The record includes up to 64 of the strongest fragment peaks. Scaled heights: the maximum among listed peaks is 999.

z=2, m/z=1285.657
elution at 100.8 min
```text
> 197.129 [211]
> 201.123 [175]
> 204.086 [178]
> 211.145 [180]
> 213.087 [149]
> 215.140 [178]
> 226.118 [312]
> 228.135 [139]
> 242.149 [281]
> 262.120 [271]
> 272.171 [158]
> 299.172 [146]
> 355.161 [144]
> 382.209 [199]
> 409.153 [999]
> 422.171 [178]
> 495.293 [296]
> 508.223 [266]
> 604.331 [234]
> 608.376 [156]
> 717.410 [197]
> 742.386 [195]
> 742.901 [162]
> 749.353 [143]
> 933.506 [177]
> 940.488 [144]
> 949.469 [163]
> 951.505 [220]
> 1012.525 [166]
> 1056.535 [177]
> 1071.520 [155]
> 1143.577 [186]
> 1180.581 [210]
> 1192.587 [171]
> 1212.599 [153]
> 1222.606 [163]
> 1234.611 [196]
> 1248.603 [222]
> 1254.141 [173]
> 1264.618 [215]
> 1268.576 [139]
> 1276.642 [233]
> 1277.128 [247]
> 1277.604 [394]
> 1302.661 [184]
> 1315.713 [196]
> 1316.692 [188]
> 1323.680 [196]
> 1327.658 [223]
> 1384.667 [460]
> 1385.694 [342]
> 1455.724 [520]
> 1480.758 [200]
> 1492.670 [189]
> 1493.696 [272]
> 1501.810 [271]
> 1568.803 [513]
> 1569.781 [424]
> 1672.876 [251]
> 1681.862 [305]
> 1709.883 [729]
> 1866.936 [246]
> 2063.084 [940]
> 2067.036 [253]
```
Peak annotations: y5 at 604.331, y6 at 717.410, y8 at 951.505, y10 at 1180.581, y11 at 1327.658, y12 at 1384.667, y13 at 1455.724, y14 at 1568.803, y15 at 1681.862, y18 at 1866.936, y20 at 2063.084, b2 at 262.120, b3 at 409.153, b4 at 508.223, y8-H2O at 933.506, p-H2O++ at 1276.642, p-NH3++ at 1277.128, internal GAI at 242.149, internal GGAI at 299.172, internal PVGGA at 382.209, internal PVGGAI at 495.293
Best match: NFM(+15.99)VPVGGAIIAGFNDSFIQEISK 99%
PTMs: oxidation on M3
Elemental formula: C117H180N28O35S
Backbone bonds with an ion: 13 of 23
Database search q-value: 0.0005
Protein match: O-phosphoseryl-tRNA(Sec) selenium transferase (SEPSECS, Q9HD40)
Protein positions: 285-308
Precursor neutral mass: 2569.299 Da

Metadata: In terms of species, the sample is from Homo sapiens. Conditions of this sample: material: anti-Flag immunoprecipitate from whole-cell lysate; extract: Flag affinity pull-down, SDS-PAGE gel bands. Proteolysis was carried out with trypsin. Peptides were fragmented with HCD and the spectra were recorded on Q Exactive HF.